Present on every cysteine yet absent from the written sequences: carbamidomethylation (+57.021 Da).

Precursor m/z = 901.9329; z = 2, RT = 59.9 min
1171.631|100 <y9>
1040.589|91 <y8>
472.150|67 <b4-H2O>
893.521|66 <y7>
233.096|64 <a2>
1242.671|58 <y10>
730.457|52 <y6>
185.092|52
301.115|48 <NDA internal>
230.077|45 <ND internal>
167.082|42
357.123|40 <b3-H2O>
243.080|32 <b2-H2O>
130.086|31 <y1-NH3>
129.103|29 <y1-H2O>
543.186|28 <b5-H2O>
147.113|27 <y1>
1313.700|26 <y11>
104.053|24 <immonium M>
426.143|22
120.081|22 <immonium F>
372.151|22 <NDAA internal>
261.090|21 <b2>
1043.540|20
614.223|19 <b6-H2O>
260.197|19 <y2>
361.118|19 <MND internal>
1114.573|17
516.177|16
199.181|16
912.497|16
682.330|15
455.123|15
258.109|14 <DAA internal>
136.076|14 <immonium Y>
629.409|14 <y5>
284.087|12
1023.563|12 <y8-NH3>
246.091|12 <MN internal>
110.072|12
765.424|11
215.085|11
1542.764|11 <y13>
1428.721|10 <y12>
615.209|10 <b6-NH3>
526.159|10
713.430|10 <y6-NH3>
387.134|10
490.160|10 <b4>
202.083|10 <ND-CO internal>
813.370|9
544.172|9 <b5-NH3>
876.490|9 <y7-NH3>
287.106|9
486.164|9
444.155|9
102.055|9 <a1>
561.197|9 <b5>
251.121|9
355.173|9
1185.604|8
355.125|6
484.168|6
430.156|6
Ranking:
1. EMNDAAMFYTNRVLK	very high
PTMs: none | Molecular formula: C78H123N21O24S2 | Mass error: +1.2 ppm | Bond coverage: 11 of 14 | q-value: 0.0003 | Protein: Adenylyl cyclase-associated protein 1 (Cap1, P40124) | Order not shown by the fragments: E1-M2, N11-V13

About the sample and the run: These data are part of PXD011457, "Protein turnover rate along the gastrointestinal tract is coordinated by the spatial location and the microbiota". Biological source: Mus musculus. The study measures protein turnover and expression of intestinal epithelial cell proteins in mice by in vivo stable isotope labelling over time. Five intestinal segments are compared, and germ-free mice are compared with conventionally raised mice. Conditions of this sample: fraction: SAX fraction pH 3. Digested with trypsin. For these spectra the fragmentation method was HCD.